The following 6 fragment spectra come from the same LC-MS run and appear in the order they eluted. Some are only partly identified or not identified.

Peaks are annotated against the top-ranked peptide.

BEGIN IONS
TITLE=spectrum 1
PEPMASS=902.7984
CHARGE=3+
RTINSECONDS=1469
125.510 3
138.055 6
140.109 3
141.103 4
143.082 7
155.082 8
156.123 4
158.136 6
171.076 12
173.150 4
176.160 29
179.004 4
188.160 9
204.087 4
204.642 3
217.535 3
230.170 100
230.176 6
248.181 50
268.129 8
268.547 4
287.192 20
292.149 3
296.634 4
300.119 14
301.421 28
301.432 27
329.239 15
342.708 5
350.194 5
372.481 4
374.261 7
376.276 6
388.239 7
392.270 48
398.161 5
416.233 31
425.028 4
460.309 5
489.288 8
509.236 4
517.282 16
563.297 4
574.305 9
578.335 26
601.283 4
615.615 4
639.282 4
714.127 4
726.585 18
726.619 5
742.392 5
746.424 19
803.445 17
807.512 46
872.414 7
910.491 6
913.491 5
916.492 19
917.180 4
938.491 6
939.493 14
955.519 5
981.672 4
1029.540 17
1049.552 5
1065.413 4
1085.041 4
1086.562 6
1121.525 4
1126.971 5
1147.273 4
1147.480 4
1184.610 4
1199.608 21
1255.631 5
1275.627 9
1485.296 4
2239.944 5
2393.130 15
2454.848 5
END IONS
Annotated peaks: 376.276 (y1+) | 746.424 (y5+) | 803.445 (y6+) | 916.492 (y7+) | 1029.540 (y8+) | 1086.562 (y9+) | 1199.608 (y10+) | 287.192 (b1+) | 416.233 (b2+) | 517.282 (b3+) | 574.305 (b4+) | 742.392 (b6+) | 955.519 (b8+) | 563.297 (b10++) | 938.491 (b8-NH3+) | 388.239 (a2+) | 489.288 (a3+) | 268.129 (internal GPP(ox)) | 300.119 (internal P(ox)GE) | 230.170 (cleaved tag)
Peptide candidates:
* (tmt)-GETGPAGRP(ox)GEVGPP(ox)GP(ox)P(ox)GP(ox)AGEK(tmt) (confidence 0.70)

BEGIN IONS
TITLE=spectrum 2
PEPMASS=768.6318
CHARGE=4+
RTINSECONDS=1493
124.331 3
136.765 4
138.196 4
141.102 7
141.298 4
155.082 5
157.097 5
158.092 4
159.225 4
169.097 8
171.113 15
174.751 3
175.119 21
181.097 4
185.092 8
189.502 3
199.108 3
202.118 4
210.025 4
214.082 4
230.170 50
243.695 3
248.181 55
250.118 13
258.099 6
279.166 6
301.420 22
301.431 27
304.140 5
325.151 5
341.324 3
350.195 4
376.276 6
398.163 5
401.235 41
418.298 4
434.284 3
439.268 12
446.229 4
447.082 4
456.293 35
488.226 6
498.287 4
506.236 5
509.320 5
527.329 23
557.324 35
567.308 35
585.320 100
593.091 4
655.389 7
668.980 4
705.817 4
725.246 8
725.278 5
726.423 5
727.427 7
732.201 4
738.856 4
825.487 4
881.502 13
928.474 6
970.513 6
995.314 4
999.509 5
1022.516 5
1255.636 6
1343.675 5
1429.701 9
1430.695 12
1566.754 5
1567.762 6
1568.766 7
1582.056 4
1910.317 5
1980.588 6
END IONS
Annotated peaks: 175.119 (y1+) | 456.293 (y4+) | 527.329 (y5+) | 655.389 (y6+) | 726.423 (y7+) | 1255.636 (y14+) | 1429.701 (y16+) | 1566.754 (y17+) | 401.235 (b3+) | 498.287 (b4+) | 585.320 (b5+) | 158.092 (y1-NH3+) | 439.268 (y4-NH3+) | 567.308 (b5-H2O+) | 557.324 (a5+) | 506.236 (internal PSPSH) | 230.170 (cleaved tag) | 727.427 (y7+ iso1) | 1430.695 (y16+ iso1) | 1567.762 (y17+ iso1) | 1568.766 (y17+ iso2)
Peptide candidates:
* (tmt)-GGGPSPTSGAPSPSHHSSSGGSSGPAQAPALR selected as M+2 (confidence 0.90)
PTMs: a TMT 6/10/11-plex tag on the N-terminus

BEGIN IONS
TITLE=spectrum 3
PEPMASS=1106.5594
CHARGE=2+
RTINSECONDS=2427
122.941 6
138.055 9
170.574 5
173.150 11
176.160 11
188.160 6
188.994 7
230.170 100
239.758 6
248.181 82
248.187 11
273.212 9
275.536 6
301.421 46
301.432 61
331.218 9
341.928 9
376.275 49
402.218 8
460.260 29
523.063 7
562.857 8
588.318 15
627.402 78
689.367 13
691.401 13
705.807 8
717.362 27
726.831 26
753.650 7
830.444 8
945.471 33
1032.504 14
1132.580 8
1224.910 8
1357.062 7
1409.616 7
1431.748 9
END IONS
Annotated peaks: 376.275 (y1+) | 691.401 (y4+) | 331.218 (b1+) | 460.260 (b2+) | 588.318 (b3+) | 717.362 (b4+) | 830.444 (b5+) | 945.471 (b6+) | 1032.504 (b7+) | 627.402 (y4-CH4SO+) | 689.367 (a4+) | 230.170 (cleaved tag)
Peptide candidates:
* (tmt)-TEQELDSVQC(cam)TPM(ox)AK(tmt) selected as M+1 (confidence 0.80)
* (tmt)-TEQELDSVQC(cam)TP(ox)MAK(tmt) selected as M+1 (confidence 0.20)

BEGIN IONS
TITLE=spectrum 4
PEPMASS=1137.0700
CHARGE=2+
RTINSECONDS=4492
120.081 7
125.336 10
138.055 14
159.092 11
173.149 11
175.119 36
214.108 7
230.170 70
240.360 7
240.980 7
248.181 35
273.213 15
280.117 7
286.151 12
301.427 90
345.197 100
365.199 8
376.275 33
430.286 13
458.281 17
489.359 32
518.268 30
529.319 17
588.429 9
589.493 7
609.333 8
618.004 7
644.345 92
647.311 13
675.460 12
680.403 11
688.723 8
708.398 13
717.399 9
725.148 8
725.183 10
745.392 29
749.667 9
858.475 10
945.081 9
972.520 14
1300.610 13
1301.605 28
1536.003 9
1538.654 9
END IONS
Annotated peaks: 175.119 (y1+) | 518.268 (y4+) | 647.311 (y5+) | 1300.610 (y11+) | 345.197 (b1+) | 458.281 (b2+) | 529.319 (b3+) | 644.345 (b4+) | 745.392 (b5+) | 858.475 (b6+) | 972.520 (b7+) | 286.151 (y2-NH3+) | 430.286 (a2+) | 717.399 (a5+) | 230.170 (cleaved tag) | 1301.605 (y11+ iso1)
Peptide candidates:
* (tmt)-DLADTLNPLAENEESQQR selected as M+1 (confidence 0.99)
PTMs: a TMT 6/10/11-plex tag on the N-terminus

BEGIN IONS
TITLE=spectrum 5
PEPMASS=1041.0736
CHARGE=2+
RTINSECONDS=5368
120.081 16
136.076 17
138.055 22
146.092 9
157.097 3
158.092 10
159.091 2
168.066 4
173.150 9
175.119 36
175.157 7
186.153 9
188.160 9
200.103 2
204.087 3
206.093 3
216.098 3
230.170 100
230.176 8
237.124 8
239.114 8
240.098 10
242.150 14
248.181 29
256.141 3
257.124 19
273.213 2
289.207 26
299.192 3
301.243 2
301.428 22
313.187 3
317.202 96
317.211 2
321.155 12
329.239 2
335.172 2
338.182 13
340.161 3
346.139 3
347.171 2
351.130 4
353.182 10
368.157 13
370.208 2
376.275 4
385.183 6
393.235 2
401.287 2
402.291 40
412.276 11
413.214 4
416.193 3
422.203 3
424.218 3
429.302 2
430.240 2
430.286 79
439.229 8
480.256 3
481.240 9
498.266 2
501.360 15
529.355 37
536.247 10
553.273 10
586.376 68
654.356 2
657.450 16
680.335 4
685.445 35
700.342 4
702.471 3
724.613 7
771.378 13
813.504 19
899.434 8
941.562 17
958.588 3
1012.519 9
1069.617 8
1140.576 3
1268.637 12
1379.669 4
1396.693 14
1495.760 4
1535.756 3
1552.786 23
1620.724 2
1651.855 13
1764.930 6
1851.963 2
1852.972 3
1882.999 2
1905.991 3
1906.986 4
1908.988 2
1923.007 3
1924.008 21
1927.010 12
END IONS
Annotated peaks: 175.119 (y1+) | 338.182 (y2+) | 439.229 (y3+) | 553.273 (y4+) | 700.342 (y5+) | 771.378 (y6+) | 899.434 (y7+) | 1012.519 (y8+) | 1140.576 (y9+) | 1268.637 (y10+) | 1396.693 (y11+) | 1495.760 (y12+) | 1552.786 (y13+) | 1651.855 (y14+) | 1764.930 (y15+) | 317.202 (b1+) | 430.286 (b2+) | 529.355 (b3+) | 586.376 (b4+) | 685.445 (b5+) | 813.504 (b6+) | 941.562 (b7+) | 1069.617 (b8+) | 158.092 (y1-NH3+) | 321.155 (y2-NH3+) | 422.203 (y3-NH3+) | 536.247 (y4-NH3+) | 1379.669 (y11-NH3+) | 1535.756 (y13-NH3+) | 412.276 (b2-H2O+) | 289.207 (a1+) | 402.291 (a2+) | 501.360 (a3+) | 657.450 (a5+) | 157.097 (internal VG) | 200.103 (internal QA) | 216.098 (internal NT) | 242.150 (internal QL) | 257.124 (internal QQ) | 313.187 (internal LQA) | 347.171 (internal QAF) | 370.208 (internal QQL) | 385.183 (internal QQQ) | 413.214 (internal GVQQ) | 498.266 (internal QQQL) | 120.081 (imm(F)) | 136.076 (imm(Y)) | 230.170 (cleaved tag)
Peptide candidates:
* (tmt)-SLVGVQQQLQAFNTYR (confidence 0.99)
PTMs: a TMT 6/10/11-plex tag on the N-terminus; Error: +2.8 ppm; Peptide ends: one end was not made by the enzyme

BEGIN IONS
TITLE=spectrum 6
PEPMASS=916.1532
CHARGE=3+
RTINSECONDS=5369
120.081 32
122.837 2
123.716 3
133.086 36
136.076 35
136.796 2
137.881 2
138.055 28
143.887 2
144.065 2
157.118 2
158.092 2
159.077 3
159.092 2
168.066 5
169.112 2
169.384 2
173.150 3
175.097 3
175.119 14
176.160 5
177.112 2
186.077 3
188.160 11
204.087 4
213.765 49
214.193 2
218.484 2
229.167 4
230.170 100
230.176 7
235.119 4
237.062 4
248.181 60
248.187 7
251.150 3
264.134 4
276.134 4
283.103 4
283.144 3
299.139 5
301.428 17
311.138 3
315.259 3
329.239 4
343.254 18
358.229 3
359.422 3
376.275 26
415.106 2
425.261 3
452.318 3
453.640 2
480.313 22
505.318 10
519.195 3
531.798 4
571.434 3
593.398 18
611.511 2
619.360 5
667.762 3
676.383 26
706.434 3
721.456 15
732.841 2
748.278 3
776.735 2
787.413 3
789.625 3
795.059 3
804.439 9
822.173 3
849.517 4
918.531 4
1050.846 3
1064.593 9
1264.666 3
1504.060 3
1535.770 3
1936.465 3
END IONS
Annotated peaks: 376.275 (y1+) | 505.318 (y2+) | 619.360 (y3+) | 676.383 (y4+) | 804.439 (y5+) | 1064.593 (y7+) | 343.254 (b1+) | 480.313 (b2+) | 593.398 (b3+) | 721.456 (b4+) | 849.517 (b5+) | 425.261 (b5++) | 787.413 (y5-NH3+) | 918.531 (b6-H2O+) | 531.798 (b8-H2O++) | 315.259 (a1+) | 452.318 (a2+) | 120.081 (imm(F)) | 136.076 (imm(Y)) | 230.170 (cleaved tag)
Peptide candidates:
* (tmt)-LHLQQSGSFQYYFLQGNEK(tmt) selected as M+1 (confidence 0.98)
PTMs: a TMT 6/10/11-plex tag on the N-terminus and a TMT 6/10/11-plex tag on K19

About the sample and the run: Sample from Mus musculus. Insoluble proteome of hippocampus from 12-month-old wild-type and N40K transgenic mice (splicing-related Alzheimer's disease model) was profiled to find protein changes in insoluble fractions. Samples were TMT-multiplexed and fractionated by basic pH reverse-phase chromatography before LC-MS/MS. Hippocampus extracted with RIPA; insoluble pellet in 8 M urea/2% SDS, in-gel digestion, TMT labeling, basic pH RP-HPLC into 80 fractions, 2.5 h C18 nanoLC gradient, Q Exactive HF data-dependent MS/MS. Sample conditions: run type: fraction series; material: hippocampus; time: 12 months of age; extract: RIPA-insoluble fraction (8 M urea, 2% SDS); tmt mix: wild type and N40K transgenic; fraction: 29. Proteins were subjected to digestion with trypsin. Precursors were fragmented using HCD; instrument: Q Exactive HF.